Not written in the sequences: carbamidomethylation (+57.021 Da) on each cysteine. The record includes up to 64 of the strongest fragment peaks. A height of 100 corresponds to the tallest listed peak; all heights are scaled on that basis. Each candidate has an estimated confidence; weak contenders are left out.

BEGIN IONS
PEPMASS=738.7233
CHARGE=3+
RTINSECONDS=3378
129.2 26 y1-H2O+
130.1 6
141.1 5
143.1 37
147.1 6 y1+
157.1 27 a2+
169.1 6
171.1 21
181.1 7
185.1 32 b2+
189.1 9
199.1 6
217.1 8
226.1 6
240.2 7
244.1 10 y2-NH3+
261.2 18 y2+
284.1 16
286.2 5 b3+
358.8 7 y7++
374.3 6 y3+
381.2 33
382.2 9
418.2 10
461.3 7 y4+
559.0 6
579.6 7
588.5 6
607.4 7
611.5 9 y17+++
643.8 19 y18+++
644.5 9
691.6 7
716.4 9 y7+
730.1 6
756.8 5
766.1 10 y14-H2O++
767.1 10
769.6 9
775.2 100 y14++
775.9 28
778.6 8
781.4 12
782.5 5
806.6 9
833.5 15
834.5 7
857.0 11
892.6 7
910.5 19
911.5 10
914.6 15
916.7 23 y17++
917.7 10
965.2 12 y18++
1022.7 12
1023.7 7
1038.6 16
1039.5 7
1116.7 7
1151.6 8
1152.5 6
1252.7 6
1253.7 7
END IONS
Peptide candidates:
- ALTPPADPPRYTFAPSASLNK (good, 90%)
Precursor error: +0.0 ppm
Bond coverage: 9 of 20
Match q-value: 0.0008
Protein: PDZ and LIM domain protein 7 (Pdlim7, Q3TJD7)
Position in protein: 94-114
Species: Mus musculus
Neutral mass: 2213.148 Da

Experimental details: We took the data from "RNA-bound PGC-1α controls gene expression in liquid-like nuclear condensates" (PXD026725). Taxonomy: Mus musculus. The proteins were cleaved with trypsin. Low-resolution MS/MS; allow 0.5 m/z on fragment masses.